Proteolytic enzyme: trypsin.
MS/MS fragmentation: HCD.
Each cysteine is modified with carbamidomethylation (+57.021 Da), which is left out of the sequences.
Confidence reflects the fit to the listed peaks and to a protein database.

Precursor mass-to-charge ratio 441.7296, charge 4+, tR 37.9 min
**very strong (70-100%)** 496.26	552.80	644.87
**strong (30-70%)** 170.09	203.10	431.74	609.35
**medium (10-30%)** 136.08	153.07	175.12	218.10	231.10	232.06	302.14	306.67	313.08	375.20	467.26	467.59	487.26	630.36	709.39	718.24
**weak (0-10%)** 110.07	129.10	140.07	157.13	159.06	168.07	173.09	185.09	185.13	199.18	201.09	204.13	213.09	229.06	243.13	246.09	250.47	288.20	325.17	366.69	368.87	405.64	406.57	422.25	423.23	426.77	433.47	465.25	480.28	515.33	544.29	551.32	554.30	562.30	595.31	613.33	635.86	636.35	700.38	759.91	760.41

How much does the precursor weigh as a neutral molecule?
Using (m/z − 1.00728) × 4, the mass is 1762.889 Da.

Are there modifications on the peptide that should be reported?
No, there is none to report.

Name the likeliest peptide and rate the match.
NMTEALLELHGHSRR, very high

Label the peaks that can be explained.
{"imm(H)": 110.07, "internal-AL-CO": 157.13, "internal-EA-CO": 173.09, "y1": 175.12, "internal-AL": 185.13, "internal-EA": 201.09, "internal-TE-CO": 203.10, "internal-TE-H2O": 213.09, "a2": 218.10, "b2-NH3": 229.06, "internal-TE": 231.10, "internal-LE": 243.13, "b2": 246.09, "y6(3+)": 250.47, "internal-TEA": 302.14, "y5(2+)": 306.67, "y6-NH3(2+)": 366.69, "y9(3+)": 368.87, "y6(2+)": 375.20, "y10(3+)": 406.57, "y7-NH3(2+)": 423.23, "y7(2+)": 431.74, "y8-H2O(2+)": 487.26, "y8(2+)": 496.26, "y9-NH3(2+)": 544.29, "y9(2+)": 552.80, "y5-NH3": 595.31, "y10(2+)": 609.35, "y11-H2O(2+)": 635.86, "y11-NH3(2+)": 636.35, "y11(2+)": 644.87, "y12-H2O(2+)": 700.38, "y12(2+)": 709.39, "y13(2+)": 759.91, "y13(2+)+i": 760.41}

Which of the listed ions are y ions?
y1, y5, y6, y7, y8, y9, y10, y11, y12 and y13.

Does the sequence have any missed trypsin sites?
The chain stayed uncut after R14, which makes 1.

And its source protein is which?
Coronin-2B (CORO2B, Q9UQ03), residues 125 to 139.